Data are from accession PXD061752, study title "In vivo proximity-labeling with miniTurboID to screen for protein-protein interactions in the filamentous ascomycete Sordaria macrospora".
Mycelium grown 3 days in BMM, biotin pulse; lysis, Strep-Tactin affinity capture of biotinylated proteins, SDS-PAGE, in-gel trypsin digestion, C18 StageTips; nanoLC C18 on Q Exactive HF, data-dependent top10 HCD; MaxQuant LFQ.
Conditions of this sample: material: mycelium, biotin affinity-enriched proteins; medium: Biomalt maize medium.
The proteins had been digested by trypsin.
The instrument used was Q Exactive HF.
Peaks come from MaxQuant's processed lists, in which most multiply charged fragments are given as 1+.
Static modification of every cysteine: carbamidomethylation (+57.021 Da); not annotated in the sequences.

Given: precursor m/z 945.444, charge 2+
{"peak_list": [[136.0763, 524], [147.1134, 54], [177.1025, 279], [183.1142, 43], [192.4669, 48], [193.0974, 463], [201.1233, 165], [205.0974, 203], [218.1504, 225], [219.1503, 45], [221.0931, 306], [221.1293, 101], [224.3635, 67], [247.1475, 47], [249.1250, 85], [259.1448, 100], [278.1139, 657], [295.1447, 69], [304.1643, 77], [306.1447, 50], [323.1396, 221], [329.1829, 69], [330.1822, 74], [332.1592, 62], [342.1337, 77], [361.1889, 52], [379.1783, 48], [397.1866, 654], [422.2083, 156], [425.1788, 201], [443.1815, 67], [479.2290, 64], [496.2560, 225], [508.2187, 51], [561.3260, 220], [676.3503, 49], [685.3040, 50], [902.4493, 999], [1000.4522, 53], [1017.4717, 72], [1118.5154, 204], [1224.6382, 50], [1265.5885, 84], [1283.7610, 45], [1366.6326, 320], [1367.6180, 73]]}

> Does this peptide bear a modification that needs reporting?
The answer is no.

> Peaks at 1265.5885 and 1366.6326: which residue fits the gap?
The spacing of 101.0441 matches threonine (T), whose residue mass is 101.0477.

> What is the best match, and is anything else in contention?
GYGFVTFTDPEDTLEAK
How sure: almost certain, 99%

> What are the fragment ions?
147.1134 = y1 | 218.1504 = y2 | 561.3260 = y5 | 676.3503 = y6 | 902.4493 = y8 | 1017.4717 = y9 | 1118.5154 = y10 | 1265.5885 = y11 | 1366.6326 = y12 | 221.0931 = b2 | 278.1139 = b3 | 425.1788 = b4 | 201.1233 = y2-NH3 | 329.1829 = y3-H2O | 1000.4522 = y9-NH3 | 193.0974 = a2 | 397.1866 = a4 | 177.1025 = internal GF-CO | 205.0974 = internal GF | 221.1293 = internal TF-CO | 249.1250 = internal TF | 304.1643 = internal GFV | 685.3040 = internal PEDTLE | 136.0763 = Y immonium

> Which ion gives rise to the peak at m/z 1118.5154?
Identity of m/z 1118.5154: y10 - the last 10 residues (TDPEDTLEAK), charge 1+.